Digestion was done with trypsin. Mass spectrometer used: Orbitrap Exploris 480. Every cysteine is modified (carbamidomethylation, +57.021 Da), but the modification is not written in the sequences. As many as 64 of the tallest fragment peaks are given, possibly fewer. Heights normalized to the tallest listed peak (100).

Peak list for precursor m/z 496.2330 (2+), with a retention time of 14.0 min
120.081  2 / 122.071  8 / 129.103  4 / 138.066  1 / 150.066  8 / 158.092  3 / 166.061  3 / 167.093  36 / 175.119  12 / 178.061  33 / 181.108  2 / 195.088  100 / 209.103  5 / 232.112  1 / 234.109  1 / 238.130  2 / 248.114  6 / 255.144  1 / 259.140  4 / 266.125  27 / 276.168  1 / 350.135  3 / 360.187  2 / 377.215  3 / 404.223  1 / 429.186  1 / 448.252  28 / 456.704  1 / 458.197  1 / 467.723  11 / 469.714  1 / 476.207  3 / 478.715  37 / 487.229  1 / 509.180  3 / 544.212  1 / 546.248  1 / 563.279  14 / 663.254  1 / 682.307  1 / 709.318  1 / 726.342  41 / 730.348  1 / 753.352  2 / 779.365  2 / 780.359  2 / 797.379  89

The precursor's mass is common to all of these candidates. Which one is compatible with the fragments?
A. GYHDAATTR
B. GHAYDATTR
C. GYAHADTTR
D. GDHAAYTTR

The answer is B, GHAYDATTR. Tally of matched b and y ions: 6 for A, 12 for B, 6 for C and 4 for D.

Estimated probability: 99%
Labelled peaks: y(1)-NH3 = 158.092 | a(2) = 167.093 | y(1) = 175.119 | HA-CO internal = 181.108 | b(2) = 195.088 | HA internal = 209.103 | a(3) = 238.130 | b(3)-H2O = 248.114 | y(2)-NH3 = 259.140 | b(3) = 266.125 | y(2) = 276.168 | AYD internal = 350.135 | y(3)-NH3 = 360.187 | y(3) = 377.215 | b(4) = 429.186 | y(4) = 448.252 | y(8)^2 = 467.723 | precursor-H2O^2 = 487.229 | b(5) = 544.212 | y(5)-NH3 = 546.248 | y(5) = 563.279 | y(6)-NH3 = 709.318 | y(6) = 726.342 | y(7)-H2O = 779.365 | y(7)-NH3 = 780.359 | y(7) = 797.379